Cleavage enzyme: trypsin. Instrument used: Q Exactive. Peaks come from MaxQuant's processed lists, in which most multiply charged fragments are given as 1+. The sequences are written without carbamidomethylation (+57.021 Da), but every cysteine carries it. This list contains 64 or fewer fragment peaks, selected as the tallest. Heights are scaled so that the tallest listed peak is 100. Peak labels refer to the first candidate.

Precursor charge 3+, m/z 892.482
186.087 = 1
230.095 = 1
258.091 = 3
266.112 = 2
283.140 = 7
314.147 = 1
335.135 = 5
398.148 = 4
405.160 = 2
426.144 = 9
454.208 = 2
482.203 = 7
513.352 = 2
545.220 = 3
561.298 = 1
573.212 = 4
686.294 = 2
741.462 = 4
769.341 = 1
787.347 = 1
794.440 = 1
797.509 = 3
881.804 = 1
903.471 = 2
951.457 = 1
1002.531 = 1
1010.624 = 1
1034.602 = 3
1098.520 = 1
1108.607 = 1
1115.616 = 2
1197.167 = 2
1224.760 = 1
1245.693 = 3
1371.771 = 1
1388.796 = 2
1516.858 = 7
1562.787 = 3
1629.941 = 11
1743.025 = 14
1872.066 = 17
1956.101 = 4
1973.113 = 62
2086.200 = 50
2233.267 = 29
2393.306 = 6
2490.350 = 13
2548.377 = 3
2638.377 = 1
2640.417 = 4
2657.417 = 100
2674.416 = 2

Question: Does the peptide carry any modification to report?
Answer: No modifications to list.

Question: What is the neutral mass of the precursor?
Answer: Taking the proton mass 1.00728 off the m/z and then multiplying by 3 gives 2674.424 Da.

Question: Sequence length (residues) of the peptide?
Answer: The peptide has 22 residues.

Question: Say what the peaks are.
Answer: y4 513.352, y6 797.509, y11 1388.796, y12 1516.858, y13 1629.941, y14 1743.025, y15 1872.066, y16 1973.113, y17 2086.200, y18 2233.267, y19 2393.306, y20 2490.350, b2 186.087, b3 283.140, y11-NH3 1371.771, y16-NH3 1956.101, y17-H2O(2+) 1034.602, b3-NH3 266.112, b4-NH3 426.144, b5-NH3 573.212, b6-NH3 686.294, b7-NH3 787.347, int PC-CO 230.095, int PC 258.091, int PCF 405.160

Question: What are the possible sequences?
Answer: QGPCFLTELIQTIFTEQRPKIR
Match confidence: 0.99
Not ruled out: none

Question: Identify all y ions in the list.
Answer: y4, y6, y11, y12, y13, y14, y15, y16, y17, y18, y19 and y20.

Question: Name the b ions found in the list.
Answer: b2 and b3.

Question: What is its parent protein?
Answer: Vitellogenin (NEMVEDRAFT_v1g205229, A7S177), residues 420 to 441.

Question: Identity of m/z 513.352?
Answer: The ion observed at m/z 513.352 is y4. It represents the last 4 residues (PKIR), charge 1+.